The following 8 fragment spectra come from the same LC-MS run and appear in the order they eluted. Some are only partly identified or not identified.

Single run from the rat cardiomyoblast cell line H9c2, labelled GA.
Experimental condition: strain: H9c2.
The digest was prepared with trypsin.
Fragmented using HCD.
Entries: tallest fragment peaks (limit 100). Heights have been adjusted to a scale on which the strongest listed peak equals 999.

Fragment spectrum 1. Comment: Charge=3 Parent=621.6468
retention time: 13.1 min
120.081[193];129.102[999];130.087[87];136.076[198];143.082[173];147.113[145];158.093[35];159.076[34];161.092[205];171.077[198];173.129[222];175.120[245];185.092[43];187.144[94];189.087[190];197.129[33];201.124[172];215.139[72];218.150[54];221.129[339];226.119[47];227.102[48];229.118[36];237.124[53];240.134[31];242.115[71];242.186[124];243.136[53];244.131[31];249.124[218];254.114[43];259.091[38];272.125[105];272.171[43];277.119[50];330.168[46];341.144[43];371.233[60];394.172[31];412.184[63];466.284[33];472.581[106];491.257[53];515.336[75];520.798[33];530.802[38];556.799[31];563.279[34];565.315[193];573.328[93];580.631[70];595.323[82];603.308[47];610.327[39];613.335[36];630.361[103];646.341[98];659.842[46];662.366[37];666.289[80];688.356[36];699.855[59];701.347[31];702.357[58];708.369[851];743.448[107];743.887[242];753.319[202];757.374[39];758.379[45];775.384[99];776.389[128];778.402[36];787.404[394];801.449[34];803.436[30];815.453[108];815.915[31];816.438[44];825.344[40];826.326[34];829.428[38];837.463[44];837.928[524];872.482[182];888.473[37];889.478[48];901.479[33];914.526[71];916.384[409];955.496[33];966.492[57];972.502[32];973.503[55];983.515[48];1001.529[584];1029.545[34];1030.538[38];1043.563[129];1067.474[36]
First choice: STTSAPEEEILNRYPR
Match confidence: 99%
Precursor mass error: +0.8 ppm
Matched intensity: 34%
Measured neutral mass: 1861.919 Da
Residues the ladder does not order: S1-T2, E9-Y14
Annotated peaks:
708.369 → y(11)²⁺
837.928 → y(14)²⁺
787.404 → y(13)²⁺
175.120 → y(1)
743.887 → y(12)²⁺
161.092 → a(2)
136.076 → imm Y
171.077 → b(2)-H2O
189.087 → b(2)
1043.563 → y(8)-NH3
272.125 → b(3)-H2O
573.328 → y(4)-H2O
595.323 → y(9)²⁺
914.526 → y(7)-NH3
699.855 → y(11)-NH3²⁺
659.842 → y(10)²⁺
272.171 → y(2)
530.802 → y(8)²⁺
778.402 → y(13)-H2O²⁺
688.356 → y(5)-NH3
158.093 → y(1)-NH3
Further peaks fit a co-eluting peptide: KKVDDDLGTIEGLEEAK/3 at m/z 620.66, with y(1) 147.113, y(2) 218.150, y(6) 646.341, b(6) 701.347, y(7) 775.384, y(8) 888.473, b(9) 972.502

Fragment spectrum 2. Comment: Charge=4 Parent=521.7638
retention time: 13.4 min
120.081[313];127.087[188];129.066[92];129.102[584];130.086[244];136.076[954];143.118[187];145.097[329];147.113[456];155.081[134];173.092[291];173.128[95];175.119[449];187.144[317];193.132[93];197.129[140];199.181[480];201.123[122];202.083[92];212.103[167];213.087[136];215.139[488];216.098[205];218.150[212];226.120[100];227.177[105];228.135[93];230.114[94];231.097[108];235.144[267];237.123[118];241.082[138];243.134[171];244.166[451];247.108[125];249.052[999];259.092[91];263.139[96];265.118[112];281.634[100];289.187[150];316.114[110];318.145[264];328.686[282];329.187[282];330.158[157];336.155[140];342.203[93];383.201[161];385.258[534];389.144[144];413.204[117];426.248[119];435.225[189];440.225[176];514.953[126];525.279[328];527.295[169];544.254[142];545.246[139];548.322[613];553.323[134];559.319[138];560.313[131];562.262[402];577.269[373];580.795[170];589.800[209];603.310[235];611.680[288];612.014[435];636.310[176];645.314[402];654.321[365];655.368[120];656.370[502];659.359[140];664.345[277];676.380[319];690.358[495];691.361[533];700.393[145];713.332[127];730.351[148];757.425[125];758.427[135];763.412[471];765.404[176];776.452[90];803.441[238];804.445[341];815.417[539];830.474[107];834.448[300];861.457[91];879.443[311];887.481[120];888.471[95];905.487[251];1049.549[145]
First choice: ATYVQTIEEGINTHTHAAK
Match confidence: 90%
Other contenders: ATYIQTVEEGINTHTHAAK, probability 10%
Precursor mass error: -3.5 ppm
Matched intensity: 29%
Measured neutral mass: 2083.026 Da
Residues the ladder does not order: A1-T2, Q5-I7, G10-I11, T13-H14
Annotated peaks (first sequence):
136.076 → imm Y
129.102 → y(1)-H2O
147.113 → y(1)
645.314 → y(12)-H2O²⁺
654.321 → y(12)²⁺
145.097 → y(3)²⁺
525.279 → y(10)²⁺
879.443 → y(8)
173.092 → b(2)
318.145 → b(3)-H2O
130.086 → y(1)-NH3
218.150 → y(2)
589.800 → y(11)²⁺
435.225 → b(4)
440.225 → y(8)²⁺
765.404 → y(7)
580.795 → y(11)-H2O²⁺
527.295 → y(5)
383.201 → y(7)²⁺
289.187 → y(3)
1049.549 → y(10)
336.155 → b(3)
155.081 → b(2)-H2O
201.123 → y(2)-NH3
426.248 → y(4)
316.114 → int(EEG)
Further peaks fit a co-eluting peptide: QYNVGPAASQYPLR/3 at m/z 521.93, with y(1) 175.119, y(3) 385.258, y(4) 548.322, b(5) 562.262, y(5) 676.380, b(7) 730.351, y(6) 763.412, y(7) 834.448, y(8) 905.487

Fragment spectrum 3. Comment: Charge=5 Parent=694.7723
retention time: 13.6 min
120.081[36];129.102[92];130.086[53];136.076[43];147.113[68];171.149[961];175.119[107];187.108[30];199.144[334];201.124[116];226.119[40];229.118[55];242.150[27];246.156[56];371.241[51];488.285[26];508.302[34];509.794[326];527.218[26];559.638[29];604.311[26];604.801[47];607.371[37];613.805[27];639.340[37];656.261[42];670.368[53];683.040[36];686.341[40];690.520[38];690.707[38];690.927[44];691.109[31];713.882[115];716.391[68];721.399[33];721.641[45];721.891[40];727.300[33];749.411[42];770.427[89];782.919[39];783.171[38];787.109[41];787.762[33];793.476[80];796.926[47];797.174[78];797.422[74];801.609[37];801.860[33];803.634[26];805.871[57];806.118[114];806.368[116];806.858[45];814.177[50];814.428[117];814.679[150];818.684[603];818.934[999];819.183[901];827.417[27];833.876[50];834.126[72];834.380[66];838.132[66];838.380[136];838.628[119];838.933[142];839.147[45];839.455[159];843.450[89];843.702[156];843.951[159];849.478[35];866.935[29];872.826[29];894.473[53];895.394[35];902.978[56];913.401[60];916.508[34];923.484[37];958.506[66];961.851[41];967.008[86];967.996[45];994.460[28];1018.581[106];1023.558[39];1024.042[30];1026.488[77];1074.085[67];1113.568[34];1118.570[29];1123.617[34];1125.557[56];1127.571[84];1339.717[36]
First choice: VVSGSGTHEASVLVTIQQHLSPSHPQSVVHPVR
Match confidence: 99%
Precursor mass error: +0.7 ppm
Matched intensity: 31%
Measured neutral mass: 3468.825 Da
Residues the ladder does not order: S3-E9, A10-V12, P22-H24, P25-Q26, S27-V28, P31-V32
Annotated peaks:
171.149 → a(2)
199.144 → b(2)
509.794 → y(9)²⁺
713.882 → y(13)²⁺
175.119 → y(1)
1018.581 → y(9)
770.427 → y(14)²⁺
967.008 → y(17)²⁺
793.476 → y(7)
716.391 → y(19)³⁺
1074.085 → y(19)²⁺
958.506 → y(17)-NH3²⁺
902.978 → y(16)²⁺
670.368 → y(12)²⁺
894.473 → y(16)-NH3²⁺
371.241 → y(3)
749.411 → y(20)³⁺
787.109 → y(21)³⁺
1023.558 → y(18)²⁺
607.371 → y(5)
1339.717 → y(12)
1123.617 → y(20)²⁺
508.302 → y(4)
559.638 → y(15)³⁺
872.826 → y(24)³⁺
994.460 → b(11)-H2O

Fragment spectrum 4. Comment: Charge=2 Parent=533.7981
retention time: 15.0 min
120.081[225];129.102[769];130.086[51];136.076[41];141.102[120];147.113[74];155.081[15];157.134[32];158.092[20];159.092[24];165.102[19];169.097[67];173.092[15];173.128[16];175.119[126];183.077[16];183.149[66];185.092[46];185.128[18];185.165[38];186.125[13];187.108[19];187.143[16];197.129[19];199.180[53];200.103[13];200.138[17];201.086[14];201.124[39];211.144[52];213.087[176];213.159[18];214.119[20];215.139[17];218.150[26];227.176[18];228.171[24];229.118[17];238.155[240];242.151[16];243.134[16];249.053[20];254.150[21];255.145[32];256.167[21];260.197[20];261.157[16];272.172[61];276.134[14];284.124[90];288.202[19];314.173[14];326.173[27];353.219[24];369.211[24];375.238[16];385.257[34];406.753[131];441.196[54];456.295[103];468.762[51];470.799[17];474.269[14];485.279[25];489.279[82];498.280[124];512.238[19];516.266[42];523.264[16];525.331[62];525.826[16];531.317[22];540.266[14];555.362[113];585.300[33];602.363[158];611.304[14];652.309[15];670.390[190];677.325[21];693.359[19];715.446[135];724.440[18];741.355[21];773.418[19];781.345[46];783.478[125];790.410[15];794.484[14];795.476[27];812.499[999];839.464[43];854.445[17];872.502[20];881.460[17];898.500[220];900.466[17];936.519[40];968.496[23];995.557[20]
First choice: APDLDVALPR
Match confidence: 99%
Precursor mass error: -0.2 ppm
Matched intensity: 26%
Measured neutral mass: 1065.582 Da
Residues the ladder does not order: none
Annotated peaks:
898.500 → y(8)
670.390 → y(6)
175.119 → y(1)
783.478 → y(7)
498.280 → y(9)²⁺
141.102 → a(2)
555.362 → y(5)
456.295 → y(4)
284.124 → b(3)
489.279 → y(9)-H2O²⁺
169.097 → b(2)
272.172 → y(2)
441.196 → int(PDLD)
385.257 → y(3)
255.145 → y(2)-NH3
326.173 → int(PDL)
158.092 → y(1)-NH3
995.557 → y(9)
512.238 → b(5)
611.304 → b(6)
540.266 → int(PDLDV)

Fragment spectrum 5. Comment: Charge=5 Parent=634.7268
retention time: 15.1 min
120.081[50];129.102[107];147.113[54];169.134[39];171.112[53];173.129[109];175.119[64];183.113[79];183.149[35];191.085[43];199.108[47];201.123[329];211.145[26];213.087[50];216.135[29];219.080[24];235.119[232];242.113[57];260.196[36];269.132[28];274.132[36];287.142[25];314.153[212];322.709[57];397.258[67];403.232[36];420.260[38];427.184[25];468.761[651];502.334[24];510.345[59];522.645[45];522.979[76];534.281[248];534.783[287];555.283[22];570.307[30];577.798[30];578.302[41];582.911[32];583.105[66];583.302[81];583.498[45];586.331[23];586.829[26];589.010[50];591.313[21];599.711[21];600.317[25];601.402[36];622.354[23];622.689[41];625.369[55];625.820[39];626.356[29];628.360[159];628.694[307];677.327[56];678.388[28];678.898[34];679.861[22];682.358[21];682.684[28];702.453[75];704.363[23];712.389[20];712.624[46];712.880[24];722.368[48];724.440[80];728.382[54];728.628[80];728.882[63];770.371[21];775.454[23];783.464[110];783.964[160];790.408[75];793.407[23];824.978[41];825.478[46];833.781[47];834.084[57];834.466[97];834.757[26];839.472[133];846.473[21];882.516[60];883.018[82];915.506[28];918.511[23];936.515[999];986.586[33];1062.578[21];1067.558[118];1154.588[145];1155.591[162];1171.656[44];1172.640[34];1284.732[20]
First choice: GTTPVSKPLEDIEARPDM[Oxidation]QLESDLKLDR
Match confidence: 60%
Measured neutral mass: 3168.598 Da
Annotated peaks:
175.119 → y(1)
242.113 → b(3)-H2O
322.709 → y(5)²⁺
403.232 → y(3)
582.911 → y(25)⁵⁺
600.317 → y(10)-NH3²⁺
682.358 → y(11)²⁺
846.473 → y(7)
Further peaks fit a co-eluting peptide: ISMPDVDLHLK/2 at m/z 634.34, with y(1) 147.113, b(2) 201.123, y(3) 397.258, y(4) 510.345, y(5) 625.369, y(6) 724.440, y(7) 839.472, y(8) 936.515, y(9) 1067.558, y(10) 1154.588

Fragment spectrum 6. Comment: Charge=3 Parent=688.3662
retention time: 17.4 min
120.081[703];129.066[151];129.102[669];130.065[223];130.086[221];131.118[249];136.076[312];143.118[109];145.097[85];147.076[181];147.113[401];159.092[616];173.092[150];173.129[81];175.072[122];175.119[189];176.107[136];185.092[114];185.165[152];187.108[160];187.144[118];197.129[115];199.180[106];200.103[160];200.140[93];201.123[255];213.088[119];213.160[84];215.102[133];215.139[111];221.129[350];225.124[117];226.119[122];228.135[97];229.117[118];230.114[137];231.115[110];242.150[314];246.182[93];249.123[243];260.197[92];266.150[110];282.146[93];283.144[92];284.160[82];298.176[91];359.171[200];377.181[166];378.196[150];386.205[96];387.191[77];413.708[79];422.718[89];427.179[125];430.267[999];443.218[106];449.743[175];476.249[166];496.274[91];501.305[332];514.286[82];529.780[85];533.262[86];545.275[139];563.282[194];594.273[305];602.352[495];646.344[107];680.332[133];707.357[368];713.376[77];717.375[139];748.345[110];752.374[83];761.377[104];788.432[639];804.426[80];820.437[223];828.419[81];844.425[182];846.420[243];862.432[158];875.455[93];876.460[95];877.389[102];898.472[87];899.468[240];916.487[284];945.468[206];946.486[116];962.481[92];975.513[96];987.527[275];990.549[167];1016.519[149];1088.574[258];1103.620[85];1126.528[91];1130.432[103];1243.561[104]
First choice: FTQVSPTTLTAQWTAPSVK
Match confidence: 99%
Precursor mass error: +1.6 ppm
Matched intensity: 58%
Measured neutral mass: 2062.077 Da
Residues the ladder does not order: F1-T2, P6-T7, P16-S17
Annotated peaks:
430.267 → y(4)
120.081 → imm F
129.102 → y(1)-H2O
788.432 → y(7)
159.092 → imm W
602.352 → y(6)
147.113 → y(1)
221.129 → a(2)
501.305 → y(5)
242.150 → y(5)-H2O²⁺
916.487 → y(8)
987.527 → y(9)
1088.574 → y(10)
249.123 → b(2)
899.468 → y(8)-NH3
130.086 → y(1)-NH3
359.171 → b(3)-H2O
563.282 → b(5)
844.425 → b(8)-H2O
449.743 → y(8)-H2O²⁺
377.181 → b(3)
476.249 → b(4)
200.103 → int(AQ)
187.108 → int(VS)
862.432 → b(8)
173.092 → int(TA)
545.275 → b(5)-H2O
230.114 → int(TQ)
187.144 → int(TL-CO)
197.129 → int(TL-H2O)
185.092 → int(SP)
215.139 → int(TL)
231.115 → b(2)-H2O
266.150 → int(VSP-H2O)
761.377 → b(7)
228.135 → int(QV)
386.205 → y(7)-NH3²⁺
975.513 → b(9)
200.140 → int(QV-CO)
246.182 → y(2)
898.472 → y(8)-H2O
145.097 → int(TA-CO)
514.286 → int(PTTLT)
284.160 → int(VSP)

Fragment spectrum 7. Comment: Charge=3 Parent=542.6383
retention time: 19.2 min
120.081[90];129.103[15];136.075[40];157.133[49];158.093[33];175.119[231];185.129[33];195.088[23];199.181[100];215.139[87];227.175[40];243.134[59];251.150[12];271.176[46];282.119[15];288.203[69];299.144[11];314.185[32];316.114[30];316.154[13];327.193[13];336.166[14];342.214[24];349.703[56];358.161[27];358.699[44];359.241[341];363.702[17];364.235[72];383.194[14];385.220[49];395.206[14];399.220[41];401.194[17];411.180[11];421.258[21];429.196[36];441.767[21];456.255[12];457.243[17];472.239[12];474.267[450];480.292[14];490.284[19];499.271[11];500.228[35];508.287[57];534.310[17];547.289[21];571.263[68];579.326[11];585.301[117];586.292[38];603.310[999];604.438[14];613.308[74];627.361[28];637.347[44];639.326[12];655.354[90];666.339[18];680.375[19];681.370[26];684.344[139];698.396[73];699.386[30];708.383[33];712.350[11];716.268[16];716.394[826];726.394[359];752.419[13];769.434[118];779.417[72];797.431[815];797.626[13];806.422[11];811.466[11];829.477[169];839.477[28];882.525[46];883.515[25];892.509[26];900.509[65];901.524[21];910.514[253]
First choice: LLHGSFAALLEDALR
Match confidence: 99%
Precursor mass error: -0.4 ppm
Matched intensity: 86%
Measured neutral mass: 1624.893 Da
Residues the ladder does not order: none
Annotated peaks:
603.310 → y(5)
716.394 → y(6)
797.431 → b(8)
474.267 → y(4)
726.394 → b(7)
359.241 → y(3)
910.514 → b(9)
175.119 → y(1)
829.477 → y(7)
769.434 → a(8)
585.301 → y(5)-H2O
199.181 → a(2)
655.354 → b(6)
120.081 → imm F
215.139 → int(LE-CO)
698.396 → a(7)
779.417 → b(8)-H2O
364.235 → b(3)
288.203 → y(2)
900.509 → y(8)
243.134 → int(LE)
508.287 → b(5)
157.133 → int(AL-CO)
882.525 → a(9)
271.176 → y(2)-NH3
358.699 → y(6)²⁺
637.347 → b(6)-H2O
399.220 → b(8)²⁺
227.175 → b(2)
429.196 → int(LEDA)
158.093 → y(1)-NH3
708.383 → b(7)-H2O
185.129 → int(AL)
316.114 → int(EDA)
627.361 → a(6)
358.161 → int(LED)
892.509 → b(9)-H2O
342.214 → y(3)-NH3
195.088 → int(HG)
421.258 → b(4)
363.702 → b(7)²⁺
457.243 → y(4)-NH3
282.119 → int(HGS)
395.206 → int(LHGS)
480.292 → a(5)
251.150 → int(LH)
456.255 → y(4)-H2O
811.466 → y(7)-H2O

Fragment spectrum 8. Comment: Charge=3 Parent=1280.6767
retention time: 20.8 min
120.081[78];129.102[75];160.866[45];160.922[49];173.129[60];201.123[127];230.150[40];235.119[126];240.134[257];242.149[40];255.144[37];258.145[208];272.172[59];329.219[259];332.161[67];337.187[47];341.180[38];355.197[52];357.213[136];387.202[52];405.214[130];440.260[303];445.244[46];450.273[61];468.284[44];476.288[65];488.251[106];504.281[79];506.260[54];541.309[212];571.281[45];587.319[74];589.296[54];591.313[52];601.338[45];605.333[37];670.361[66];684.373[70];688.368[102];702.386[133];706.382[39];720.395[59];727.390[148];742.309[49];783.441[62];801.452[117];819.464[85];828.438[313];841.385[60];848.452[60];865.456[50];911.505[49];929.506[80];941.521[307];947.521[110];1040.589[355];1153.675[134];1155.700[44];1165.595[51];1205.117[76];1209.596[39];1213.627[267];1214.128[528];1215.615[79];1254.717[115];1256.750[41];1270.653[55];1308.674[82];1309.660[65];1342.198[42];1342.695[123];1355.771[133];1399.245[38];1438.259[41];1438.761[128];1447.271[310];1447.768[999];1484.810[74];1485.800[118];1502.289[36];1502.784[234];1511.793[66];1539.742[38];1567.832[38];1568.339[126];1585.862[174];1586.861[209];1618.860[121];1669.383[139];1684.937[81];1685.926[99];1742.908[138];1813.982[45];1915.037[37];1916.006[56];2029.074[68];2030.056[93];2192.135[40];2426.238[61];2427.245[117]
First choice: VTGVFTTLQPLGSIPHYNTEVTETTIVITWTPAPR
Match confidence: 99%
Precursor mass error: -1.6 ppm
Matched intensity: 75%
Measured neutral mass: 3839.008 Da
Residues the ladder does not order: V1-T2, P10-L11, G12-I14, P15-H16, P32-A33, P34-R35
Annotated peaks:
1447.768 → y(26)²⁺ M+1
1214.128 → y(21)²⁺ M+1
1040.589 → y(9)
828.438 → y(7)
1447.271 → y(26)²⁺
941.521 → y(8)
440.260 → y(4)
1213.627 → y(21)²⁺
329.219 → a(4)
240.134 → b(3)-H2O
1502.784 → y(27)-NH3²⁺
541.309 → y(5)
1586.861 → y(14) M+1
258.145 → b(3)
1585.862 → y(14)
727.390 → y(6)
357.213 → b(4)
1153.675 → y(10)
1355.771 → y(12)
405.214 → int(TGVF)
1438.761 → y(26)-NH3²⁺
201.123 → b(2)
1568.339 → y(28)²⁺ M+1
235.119 → int(PH)
1342.695 → y(24)²⁺ M+1
2427.245 → y(21) M+1
801.452 → b(8)-H2O
1254.717 → y(11)
947.521 → b(9)
688.368 → b(7)-H2O
1685.926 → y(15) M+1
819.464 → b(8)
1684.937 → y(15)
929.506 → b(9)-H2O
504.281 → b(5)
120.081 → imm F
1205.117 → y(21)-NH3²⁺
1484.810 → y(13)
587.319 → b(6)-H2O
2029.074 → y(18)
476.288 → a(5)
2426.238 → y(21)
173.129 → a(2)
272.172 → y(2)
355.197 → y(6)-H2O²⁺
1813.982 → y(16)
468.284 → int(PLGSI)
1342.198 → y(24)²⁺
1438.259 → y(26)-H2O²⁺
242.149 → int(LQ)
230.150 → a(3)
2192.135 → y(19)
706.382 → b(7)
1567.832 → y(28)²⁺
605.333 → b(6)
255.144 → y(2)-NH3
1915.037 → y(17)
1502.289 → y(27)-H2O²⁺